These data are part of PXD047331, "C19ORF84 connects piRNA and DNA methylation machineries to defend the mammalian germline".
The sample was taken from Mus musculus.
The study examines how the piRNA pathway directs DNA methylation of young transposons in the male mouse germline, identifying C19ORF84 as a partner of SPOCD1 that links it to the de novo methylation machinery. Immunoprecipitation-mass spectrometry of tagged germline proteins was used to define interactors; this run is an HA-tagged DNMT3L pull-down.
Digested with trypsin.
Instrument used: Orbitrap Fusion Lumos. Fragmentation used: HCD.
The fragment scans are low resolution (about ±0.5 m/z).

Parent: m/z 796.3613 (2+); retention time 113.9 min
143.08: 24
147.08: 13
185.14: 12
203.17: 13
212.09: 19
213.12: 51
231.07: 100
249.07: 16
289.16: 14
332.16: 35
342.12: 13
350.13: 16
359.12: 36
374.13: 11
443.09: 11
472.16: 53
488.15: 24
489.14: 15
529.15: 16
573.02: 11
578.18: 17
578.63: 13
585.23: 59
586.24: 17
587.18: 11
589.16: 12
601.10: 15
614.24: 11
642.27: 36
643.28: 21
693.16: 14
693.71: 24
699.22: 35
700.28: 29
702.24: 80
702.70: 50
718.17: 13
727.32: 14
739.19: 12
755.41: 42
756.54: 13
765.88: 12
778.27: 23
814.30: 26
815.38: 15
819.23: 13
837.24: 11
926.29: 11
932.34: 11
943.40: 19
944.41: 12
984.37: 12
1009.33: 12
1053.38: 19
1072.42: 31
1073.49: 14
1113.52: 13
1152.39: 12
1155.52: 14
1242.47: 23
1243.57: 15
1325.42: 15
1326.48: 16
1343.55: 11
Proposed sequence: GIPNM[Oxidation]LLNDEETET (confident, 99%)
Modified residues: oxidation on M5
Chemical formula: C65H106N16O28S
Calculated mass: 1590.7083 Da
Error: -0.2 ppm
Bonds covered: 7 of 13
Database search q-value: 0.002
From protein: Multifunctional methyltransferase subunit TRM112-like protein (Trmt112, Q9DCG9)
Residues: 112-125
Species: Mus musculus
Peak labels: 143.08 a2, 249.07 y2, 350.13 y3, 529.15 b5, 614.24 a6, 642.27 b6, 755.41 b7, 756.54 b7 13C, 819.23 y7-H2O, 837.24 y7, 932.34 y8-H2O, 984.37 b9, 1113.52 b10, 1242.47 b11, 1243.57 b11 13C, 1325.42 b12-H2O, 1326.48 b12-NH3, 1343.55 b12